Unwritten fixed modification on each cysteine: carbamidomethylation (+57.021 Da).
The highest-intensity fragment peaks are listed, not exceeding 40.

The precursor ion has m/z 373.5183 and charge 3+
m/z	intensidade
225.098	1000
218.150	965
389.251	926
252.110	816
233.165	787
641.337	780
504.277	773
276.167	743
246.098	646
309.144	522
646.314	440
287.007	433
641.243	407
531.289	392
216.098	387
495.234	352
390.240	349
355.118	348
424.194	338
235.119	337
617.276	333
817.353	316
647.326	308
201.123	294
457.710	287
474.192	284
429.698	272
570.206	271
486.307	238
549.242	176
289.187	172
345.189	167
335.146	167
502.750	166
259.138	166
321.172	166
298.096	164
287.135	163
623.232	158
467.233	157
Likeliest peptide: LFGCHNTAAK
Reliability: firm
Mods: only the fixed ones
Elemental formula: C48H75N15O14S
Share of listed intensity explained: 31%
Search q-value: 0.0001
Source protein: Eukaryotic translation initiation factor,putative (LMXM_28_2500, E9B072)
Observed mass: 1117.533 Da
Order taken from the database: L1-F2, G3-C4, N6-T7, A9-K10
Assigned peaks: 201.123 y2-NH3; 218.150 y2; 233.165 a2; 287.135 NTA internal; 289.187 y3; 321.172 y6^2+; 355.118 GCH internal; 424.194 HNTA internal; 429.698 y8^2+; 504.277 y5; 641.337 y6

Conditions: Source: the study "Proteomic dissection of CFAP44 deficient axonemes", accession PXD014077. Source species: Leishmania mexicana MHOM/GT/2001/U1103. Sample conditions: strain: MHOM/GT/2001/U1103 Cas9 T7; material: flagellar skeletons (axonemes) of promastigotes; genotype: parental (Cas9 T7); extract: detergent- and salt-insoluble flagellar skeleton fraction. The digesting enzyme was trypsin. MS/MS on Q Exactive, fragmentation by HCD.